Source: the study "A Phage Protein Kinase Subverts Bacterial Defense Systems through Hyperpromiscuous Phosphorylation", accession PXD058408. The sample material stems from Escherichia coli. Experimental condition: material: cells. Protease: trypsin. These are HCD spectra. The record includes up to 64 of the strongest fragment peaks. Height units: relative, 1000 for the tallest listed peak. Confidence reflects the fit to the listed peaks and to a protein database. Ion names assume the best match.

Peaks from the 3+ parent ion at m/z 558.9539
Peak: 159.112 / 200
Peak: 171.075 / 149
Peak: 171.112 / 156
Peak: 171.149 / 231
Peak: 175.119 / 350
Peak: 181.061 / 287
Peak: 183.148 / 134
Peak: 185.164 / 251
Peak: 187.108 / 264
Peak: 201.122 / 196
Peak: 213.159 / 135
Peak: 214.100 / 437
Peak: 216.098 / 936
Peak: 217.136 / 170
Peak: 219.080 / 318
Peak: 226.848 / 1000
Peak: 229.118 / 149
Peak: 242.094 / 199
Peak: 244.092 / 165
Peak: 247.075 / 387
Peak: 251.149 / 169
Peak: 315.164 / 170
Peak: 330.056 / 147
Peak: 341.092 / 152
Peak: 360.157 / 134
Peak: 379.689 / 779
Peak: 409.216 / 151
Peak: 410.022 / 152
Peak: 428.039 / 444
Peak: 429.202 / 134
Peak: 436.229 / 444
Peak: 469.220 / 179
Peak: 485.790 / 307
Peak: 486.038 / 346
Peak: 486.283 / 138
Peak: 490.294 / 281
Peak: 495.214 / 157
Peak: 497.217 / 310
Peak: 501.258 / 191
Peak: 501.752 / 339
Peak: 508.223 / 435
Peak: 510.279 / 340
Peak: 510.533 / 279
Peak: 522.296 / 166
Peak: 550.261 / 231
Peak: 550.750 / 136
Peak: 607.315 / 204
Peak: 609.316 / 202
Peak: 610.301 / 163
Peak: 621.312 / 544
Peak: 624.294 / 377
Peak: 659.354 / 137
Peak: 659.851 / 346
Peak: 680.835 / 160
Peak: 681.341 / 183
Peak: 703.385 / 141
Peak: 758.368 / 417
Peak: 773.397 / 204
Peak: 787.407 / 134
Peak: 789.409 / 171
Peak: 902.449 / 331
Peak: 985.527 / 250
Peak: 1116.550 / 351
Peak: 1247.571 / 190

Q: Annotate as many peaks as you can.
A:
y(1)+ +R 175.119
y(3)+ +YA 409.216
y(4)+ +L 522.296
y(5)+ +H 659.354
y(7)+ +EN 902.449
y(8)++ +V 501.258
y(9)+ +D 1116.550
y(10)+ +M 1247.571
y(10)++ 624.294
y(11)++ +I 680.835
b(2)+ +SQ 216.098
b(3)+ +V 315.164
b(7)+ 773.397
y(9)-NH3++ 550.261
internal-IMD 360.157
y(11)++ isotope 681.341

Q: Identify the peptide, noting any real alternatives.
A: SQVIMDVENHLYAR
Est. probability: 90%

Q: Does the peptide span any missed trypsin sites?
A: Missed sites: 0.